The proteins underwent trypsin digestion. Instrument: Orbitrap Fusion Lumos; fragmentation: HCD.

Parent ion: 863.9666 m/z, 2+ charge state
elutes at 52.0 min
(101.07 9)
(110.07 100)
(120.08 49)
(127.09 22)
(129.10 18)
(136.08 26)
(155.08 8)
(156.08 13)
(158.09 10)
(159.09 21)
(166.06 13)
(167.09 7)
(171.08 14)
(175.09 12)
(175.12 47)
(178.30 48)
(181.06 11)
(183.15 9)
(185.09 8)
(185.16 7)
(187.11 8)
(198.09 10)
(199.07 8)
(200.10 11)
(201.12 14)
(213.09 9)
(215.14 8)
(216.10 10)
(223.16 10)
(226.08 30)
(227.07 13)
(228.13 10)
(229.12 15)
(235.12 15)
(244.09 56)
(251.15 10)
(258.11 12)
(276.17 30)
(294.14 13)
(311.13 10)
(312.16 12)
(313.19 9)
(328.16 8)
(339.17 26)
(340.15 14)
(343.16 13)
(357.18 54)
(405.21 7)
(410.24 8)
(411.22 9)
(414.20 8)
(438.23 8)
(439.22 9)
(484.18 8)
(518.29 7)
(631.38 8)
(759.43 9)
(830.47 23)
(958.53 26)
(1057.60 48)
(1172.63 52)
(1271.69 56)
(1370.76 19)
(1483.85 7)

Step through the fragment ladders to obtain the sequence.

In neutral form, the 2+ precursor at m/z 863.9666 has a mass of 1725.919 Da.

Reading from the C-terminal end, the y series starts at water plus a proton (19.018):
y1 175.12: +156.10 = R
y2 276.17: +101.05 = T
y3 405.21: +129.04 = E
y4 518.29: +113.08 = L/I
y5 631.38: +113.09 = L/I
y6 759.43: +128.05 = Q
y7 830.47: +71.04 = A
y8 958.53: +128.06 = Q
y9 1057.60: +99.07 = V
y10 1172.63: +115.03 = D
y11 1271.69: +99.06 = V
y12 1370.76: +99.07 = V
y13 1483.85: +113.09 = L/I
From the end of the y ladder to the whole peptide (MH+): 243.08 = maybe D + Q, or E + N; order not shown

With a proton (1.007) as the starting point, the b ladder from the N-terminus reads:
b2 244.09: +243.08 = maybe D + Q, or E + N, or G + W; order not shown
b3 357.18: +113.09 = L/I

These singly charged ions give only part of the sequence: {243.08}LVVDVQAQLLETR. Read L as L or I.

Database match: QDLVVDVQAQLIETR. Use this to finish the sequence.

243.08 Da is QD, whose residues add up to 243.086.
The whole peptide comes to 1725.926 Da, against 1725.919 measured.

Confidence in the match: 99%
Labelled peaks: 244.09: b2; 1271.69: y11; 357.18: b3; 1172.63: y10; 1057.60: y9; 175.12: y1; 276.17: y2; 226.08: b2-H2O; 958.53: y8; 339.17: b3-H2O; 830.47: y7; 1370.76: y12; 229.12: internal-DL; 201.12: internal-DL-CO; 340.15: b3-NH3; 343.16: internal-DVQ; 227.07: b2-NH3; 200.10: internal-QA; 216.10: a2; 228.13: internal-VQ; 158.09: y1-NH3; 439.22: b4-NH3; 101.07: a1; 759.43: y6; 313.19: internal-AQL; 631.38: y5; 438.23: b4-H2O; 328.16: internal-QAQ; 414.20: internal-DVQA; 1483.85: y13; 405.21: y3; 518.29: y4